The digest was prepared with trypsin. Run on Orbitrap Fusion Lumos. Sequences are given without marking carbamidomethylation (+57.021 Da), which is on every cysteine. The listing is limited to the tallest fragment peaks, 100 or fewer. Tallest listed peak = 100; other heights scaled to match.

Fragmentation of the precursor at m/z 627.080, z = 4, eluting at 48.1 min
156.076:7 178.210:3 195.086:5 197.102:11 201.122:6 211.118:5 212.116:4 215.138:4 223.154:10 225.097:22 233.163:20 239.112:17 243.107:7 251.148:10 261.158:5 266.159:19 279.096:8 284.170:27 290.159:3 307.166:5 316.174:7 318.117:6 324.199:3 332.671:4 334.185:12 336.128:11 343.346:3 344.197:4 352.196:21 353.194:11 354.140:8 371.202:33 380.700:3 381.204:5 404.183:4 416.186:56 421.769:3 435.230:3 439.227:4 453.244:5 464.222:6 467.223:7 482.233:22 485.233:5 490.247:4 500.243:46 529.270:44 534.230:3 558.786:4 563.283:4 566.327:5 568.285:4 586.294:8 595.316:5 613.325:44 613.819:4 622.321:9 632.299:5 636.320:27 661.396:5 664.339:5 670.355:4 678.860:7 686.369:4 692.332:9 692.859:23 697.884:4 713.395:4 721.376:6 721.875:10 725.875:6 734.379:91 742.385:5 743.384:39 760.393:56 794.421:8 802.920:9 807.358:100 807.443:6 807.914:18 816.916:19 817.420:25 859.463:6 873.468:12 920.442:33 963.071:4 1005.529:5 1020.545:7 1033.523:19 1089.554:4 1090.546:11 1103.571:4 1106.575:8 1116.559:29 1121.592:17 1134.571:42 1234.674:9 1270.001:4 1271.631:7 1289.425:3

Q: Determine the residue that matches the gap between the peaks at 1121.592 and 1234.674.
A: Here the gap is 113.082, a match for leucine or isoleucine (L/I) with its residue mass of 113.084.

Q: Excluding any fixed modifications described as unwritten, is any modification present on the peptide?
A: No reportable modification.

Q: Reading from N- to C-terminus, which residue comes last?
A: It is lysine (K).

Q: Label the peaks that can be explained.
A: 197.102 -> b2-NH3, 211.118 -> internal-TH-CO, 215.138 -> internal-LT, 223.154 -> internal-HL-CO, 225.097 -> internal-SH, 233.163 -> internal-FI-CO, 239.112 -> internal-TH, 251.148 -> internal-HL, 261.158 -> internal-FI, 266.159 -> y2-H2O, 279.096 -> internal-YD, 284.170 -> y2, 307.166 -> y5^2+, 334.185 -> internal-LTH-H2O, 336.128 -> internal-ESH-H2O, 352.196 -> internal-LTH, 353.194 -> y3-H2O, 354.140 -> internal-ESH, 371.202 -> y3, 380.700 -> y6^2+, 404.183 -> b7^2+, 416.186 -> b4, 453.244 -> internal-THLT, 467.223 -> internal-IESH, 482.233 -> y4-H2O, 500.243 -> y4, 529.270 -> b5, 558.786 -> b10-H2O^2+, 595.316 -> y5-H2O, 613.325 -> y5, 636.320 -> b11^2+, 664.339 -> a6, 686.369 -> y11^2+, 692.332 -> b6, 692.859 -> b12^2+, 734.379 -> b13-H2O^2+, 742.385 -> y6-H2O, 743.384 -> b13^2+, 760.393 -> y6, 807.358 -> b7, 807.914 -> b14-H2O^2+, 816.916 -> b14^2+, 817.420 -> b14^2+ isotope, 920.442 -> b8, 1005.529 -> a9, 1020.545 -> y8, 1033.523 -> b9, 1103.571 -> y9-H2O, 1106.575 -> a10, 1116.559 -> b10-H2O, 1121.592 -> y9, 1134.571 -> b10, 1234.674 -> y10, 1271.631 -> b11

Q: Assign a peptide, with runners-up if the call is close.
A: GRSDIYDILTHLTFIFIESHK
Conf.: almost certain, 99%
Competing matches: none